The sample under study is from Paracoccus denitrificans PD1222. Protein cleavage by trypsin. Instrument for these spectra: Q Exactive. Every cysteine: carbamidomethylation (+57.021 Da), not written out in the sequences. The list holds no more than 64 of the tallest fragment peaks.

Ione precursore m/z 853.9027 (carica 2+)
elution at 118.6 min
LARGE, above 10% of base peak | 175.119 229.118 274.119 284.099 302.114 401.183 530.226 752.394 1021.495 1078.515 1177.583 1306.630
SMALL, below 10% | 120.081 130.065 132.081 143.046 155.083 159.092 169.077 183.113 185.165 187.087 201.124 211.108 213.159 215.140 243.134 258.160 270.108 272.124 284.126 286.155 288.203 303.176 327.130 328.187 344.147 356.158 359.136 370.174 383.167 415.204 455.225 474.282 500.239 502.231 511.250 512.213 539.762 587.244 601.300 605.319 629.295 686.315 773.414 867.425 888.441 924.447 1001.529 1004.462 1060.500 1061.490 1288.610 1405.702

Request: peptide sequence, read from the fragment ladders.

Precursor record: m/z 853.9027 | charge 2+ | neutral mass 1705.791 Da.

We read the y series from the C-terminus, starting from water plus a proton (19.018):
y1 175.119: +156.101 = R
y2 288.203: +113.084 = L/I
y3 474.282: +186.079 = W
y4 605.319: +131.037 = M
y5 752.394: +147.075 = F
y6 867.425: +115.031 = D
y7 924.447: +57.022 = G
y8 1021.495: +97.048 = P
y9 1078.515: +57.020 = G
y10 1177.583: +99.068 = V
y11 1306.630: +129.047 = E
y12 1405.702: +99.072 = V
Last y ion to whole peptide (MH+): 301.10 = perhaps D + W (order unknown)

b ions read from the N-terminal end; the starting point is a proton (1.007):
b2 302.114: +301.107 = perhaps D + W (order unknown)
b3 401.183: +99.069 = V
b4 530.226: +129.043 = E
b5 629.295: +99.069 = V
b6 686.315: +57.020 = G

These steps get as far as [301.107 Da]VEVGPGDFMWLR, leaving the gaps open. L stands for leucine or isoleucine, which have the same mass.

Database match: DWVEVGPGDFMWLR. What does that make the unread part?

DW weighs 301.106, for the gap of 301.107.
Total: 1705.792 Da calculated, 1705.791 Da from the precursor.

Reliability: 99%
Peak assignments: 175.12 y1 +R, 288.20 y2 +L, 474.28 y3 +W, 605.32 y4 +M, 752.39 y5 +F, 867.43 y6 +D, 924.45 y7 +G, 1021.50 y8 +P, 511.25 y8²⁺, 1078.52 y9 +G, 539.76 y9²⁺, 1177.58 y10 +V, 1306.63 y11 +E, 1405.70 y12 +V, 302.11 b2 +DW, 401.18 b3 +V, 530.23 b4 +E, 629.30 b5 +V, 686.32 b6 +G, 1004.46 y8-NH3, 1060.50 y9-H2O, 1061.49 y9-NH3, 1288.61 y11-H2O, 383.17 b3-H2O, 512.21 b4-H2O, 274.12 a2, 502.23 a4, 601.30 a5, 155.08 int GP, 201.12 int VE-CO, 211.11 int VE-H2O, 229.12 int VE, 258.16 int WV-CO, 270.11 int PGD, 286.16 int WV, 327.13 int GPGD, 328.19 int VEV, 120.08 immonium F, 159.09 immonium W